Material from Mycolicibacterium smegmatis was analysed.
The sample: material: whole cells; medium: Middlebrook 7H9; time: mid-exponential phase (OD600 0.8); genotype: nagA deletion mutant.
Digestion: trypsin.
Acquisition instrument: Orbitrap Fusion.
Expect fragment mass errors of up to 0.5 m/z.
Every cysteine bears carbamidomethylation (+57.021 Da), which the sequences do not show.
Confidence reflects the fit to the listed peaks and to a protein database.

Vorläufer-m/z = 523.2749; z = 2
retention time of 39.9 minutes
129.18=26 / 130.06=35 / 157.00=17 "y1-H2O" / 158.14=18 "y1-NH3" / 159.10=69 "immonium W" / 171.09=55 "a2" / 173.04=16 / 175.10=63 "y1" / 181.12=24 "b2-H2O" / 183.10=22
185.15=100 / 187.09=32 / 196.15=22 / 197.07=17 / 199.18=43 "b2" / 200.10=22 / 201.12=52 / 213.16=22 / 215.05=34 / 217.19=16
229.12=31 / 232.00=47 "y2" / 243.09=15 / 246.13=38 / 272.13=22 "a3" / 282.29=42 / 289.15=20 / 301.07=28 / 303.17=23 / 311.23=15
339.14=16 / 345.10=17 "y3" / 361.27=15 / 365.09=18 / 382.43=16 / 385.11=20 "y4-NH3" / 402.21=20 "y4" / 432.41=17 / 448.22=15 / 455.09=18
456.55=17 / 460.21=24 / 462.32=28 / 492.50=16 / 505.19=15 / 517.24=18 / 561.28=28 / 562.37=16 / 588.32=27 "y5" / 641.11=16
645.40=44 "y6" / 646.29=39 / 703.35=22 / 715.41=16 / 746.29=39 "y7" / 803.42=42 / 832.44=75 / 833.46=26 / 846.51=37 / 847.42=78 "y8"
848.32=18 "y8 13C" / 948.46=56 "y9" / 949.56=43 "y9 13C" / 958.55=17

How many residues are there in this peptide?
Residues: 10.

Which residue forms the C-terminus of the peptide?
R, that is, arginine.

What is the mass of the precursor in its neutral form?
1044.535 Da, from (m/z − 1.00728) × 2.

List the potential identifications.
PTTTGWGIGR (prob. 99%)

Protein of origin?
Epoxide hydrolase (MSMEI_5509, I7GFL3), residues 139 to 148.